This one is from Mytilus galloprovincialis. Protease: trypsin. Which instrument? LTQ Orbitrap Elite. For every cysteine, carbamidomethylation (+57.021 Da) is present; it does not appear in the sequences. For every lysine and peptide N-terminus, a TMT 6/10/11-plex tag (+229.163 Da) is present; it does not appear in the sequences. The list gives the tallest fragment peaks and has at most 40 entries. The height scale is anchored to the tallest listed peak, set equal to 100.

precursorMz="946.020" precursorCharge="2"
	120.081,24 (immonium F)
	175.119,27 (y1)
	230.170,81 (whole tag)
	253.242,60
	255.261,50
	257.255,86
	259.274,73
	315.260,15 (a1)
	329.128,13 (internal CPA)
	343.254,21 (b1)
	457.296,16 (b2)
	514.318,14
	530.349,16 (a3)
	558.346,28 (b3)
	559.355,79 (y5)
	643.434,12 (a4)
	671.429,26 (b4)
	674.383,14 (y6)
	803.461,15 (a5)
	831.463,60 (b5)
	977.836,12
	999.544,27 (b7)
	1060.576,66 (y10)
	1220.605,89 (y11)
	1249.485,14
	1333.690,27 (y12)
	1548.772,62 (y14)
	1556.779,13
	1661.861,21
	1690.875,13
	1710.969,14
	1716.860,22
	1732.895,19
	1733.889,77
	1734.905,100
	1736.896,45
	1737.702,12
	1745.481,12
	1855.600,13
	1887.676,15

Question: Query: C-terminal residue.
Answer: Arginine, symbol R.

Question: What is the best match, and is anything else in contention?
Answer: INTICPAFADTALVR
Chance of being right: 0.99

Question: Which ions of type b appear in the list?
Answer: b1, b2, b3, b4, b5 and b7.

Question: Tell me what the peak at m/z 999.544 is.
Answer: What appears at m/z 999.544 is b7, namely the first 7 residues (INTICPA), charge 1+.

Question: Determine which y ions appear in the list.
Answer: y1, y5, y6, y10, y11, y12 and y14.